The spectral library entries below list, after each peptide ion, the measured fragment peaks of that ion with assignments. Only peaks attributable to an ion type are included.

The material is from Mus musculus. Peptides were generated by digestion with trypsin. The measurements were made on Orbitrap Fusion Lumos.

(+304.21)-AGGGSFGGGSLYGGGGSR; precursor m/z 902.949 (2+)
112.087 (12) "Imm-R-NH3"
136.075 (11) "Imm-Y"
158.092 (14) "y1-NH3"
175.119 (50) "y1"
259.104 (12) "int. GGGS"
302.146 (10) "y3-NH3"
305.214 (57) "tag ion"
319.173 (11) "y3"
348.257 (54) "a1"
376.195 (15) "y4"
376.251 (100) "b1"
416.189 (11) "y5-NH3"
433.216 (16) "y5"
433.273 (24) "b2"
473.211 (19) "y6-NH3"
490.237 (39) "y6"
490.294 (13) "b3"
547.315 (13) "b4"
606.353 (13) "a5"
634.349 (19) "b5"
636.275 (20) "y7-NH3"
653.301 (26) "y7"
753.422 (11) "a6"
766.381 (12) "y8"
781.416 (13) "b6"
838.438 (13) "b7"
853.412 (11) "y9"
910.437 (11) "y10"
952.476 (11) "b9"
967.456 (18) "y11"
1024.482 (32) "y12"
1039.511 (31) "b10"
1152.599 (17) "b11"
1171.549 (15) "y13"
1258.587 (14) "y14"
1315.608 (11) "y15"
1372.620 (11) "y16"
1429.653 (20) "y17"
Probability: 99%

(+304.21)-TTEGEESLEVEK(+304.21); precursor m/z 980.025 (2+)
305.215 (41) "tag ion"
378.268 (8) "a1"
406.262 (73) "b1"
451.321 (100) "y1"
507.311 (22) "b2"
580.362 (64) "y2"
636.353 (32) "b3"
679.431 (51) "y3"
693.373 (11) "b4"
808.473 (20) "y4"
822.419 (40) "b5"
951.458 (36) "b6"
1008.592 (17) "y6"
1020.482 (14) "b7-H2O"
1038.493 (31) "b7"
1133.563 (9) "b8-H2O"
1151.574 (18) "b8"
1280.620 (45) "b9"
1323.696 (18) "y9"
1379.685 (12) "b10"
1508.725 (11) "b11"
Probability: 99%

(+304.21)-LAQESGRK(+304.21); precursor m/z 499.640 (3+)
305.214 (100) "tag ion"
390.303 (17) "a1"
418.298 (73) "b1"
451.319 (64) "y1"
489.335 (60) "b2"
590.394 (11) "y2-NH3"
617.393 (39) "b3"
647.415 (19) "y3-NH3"
734.448 (19) "y4-NH3"
746.435 (34) "b4"
751.474 (65) "y4"
863.492 (10) "y5-NH3"
1008.569 (12) "y6"
1046.588 (8) "b7"
1062.582 (9) "y7-NH3"
1079.612 (36) "y7"
Probability: 99%

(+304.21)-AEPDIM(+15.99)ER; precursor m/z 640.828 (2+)
112.087 (3) "Imm-R-NH3"
158.092 (6) "y1-NH3"
175.119 (44) "y1"
286.151 (13) "y2-H2O"
304.161 (13) "y2"
305.214 (9) "tag ion"
326.171 (9) "int. PDI"
348.256 (6) "a1"
376.251 (20) "b1"
387.199 (9) "y3-CH4SO"
477.298 (8) "a2"
500.282 (100) "y4-CH4SO"
505.293 (46) "b2"
546.270 (3) "y4-H2O"
564.281 (21) "y4"
689.378 (5) "a4"
712.361 (51) "y6-CH4SO"
717.373 (73) "b4"
776.358 (8) "y6"
802.462 (24) "a5"
830.456 (14) "b5"
841.403 (6) "y7-CH4SO"
913.490 (4) "b6-CH4SO"
Probability: 99%

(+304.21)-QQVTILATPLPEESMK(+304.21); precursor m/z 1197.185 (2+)
227.102 (5) "int. PE"
305.214 (17) "tag ion"
356.144 (6) "int. PEE"
405.279 (7) "a1"
433.273 (46) "b1"
451.319 (43) "y1"
533.336 (9) "a2"
561.331 (55) "b2"
582.362 (12) "y2"
632.404 (18) "a3"
660.399 (51) "b3"
669.390 (23) "y3"
733.447 (5) "a4"
743.435 (17) "b4-H2O"
761.446 (62) "b4"
798.435 (16) "y4"
846.535 (15) "a5"
856.520 (21) "b5-H2O"
874.530 (66) "b5"
987.614 (54) "b6"
1006.524 (7) "y6-H2O"
1024.528 (100) "y6"
1058.652 (40) "b7"
1137.618 (4) "y7"
1141.687 (7) "b8-H2O"
1159.698 (23) "b8"
1216.650 (8) "y8-H2O"
1234.665 (57) "y8"
1317.695 (6) "y9-H2O"
1335.710 (15) "y9"
1406.755 (7) "y10"
1519.829 (9) "y11"
Probability: 99%

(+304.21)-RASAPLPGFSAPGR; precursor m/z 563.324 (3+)
120.080 (9) "Imm-F"
155.081 (11) "int. PG"
175.118 (20) "y1"
305.214 (16) "tag ion"
312.166 (24) "y3-NH3"
329.193 (14) "y3"
345.714 (9) "b4++"
400.230 (7) "y4"
487.262 (23) "y5"
499.306 (5) "b7++"
601.354 (11) "b9++"
634.330 (13) "y6"
644.871 (10) "b10++"
662.429 (5) "a4"
673.395 (25) "b4-NH3"
680.390 (6) "b11++"
690.419 (7) "b4"
691.352 (34) "y7"
771.379 (6) "y8-NH3"
787.474 (39) "b5"
788.404 (100) "y8"
872.563 (62) "a6"
883.532 (5) "b6-NH3"
900.558 (51) "b6"
901.481 (6) "y9"
998.538 (15) "y10"
1054.634 (10) "b8"
1156.605 (4) "y12"
1227.644 (9) "y13"
1513.832 (5) "b13"
Probability: 99%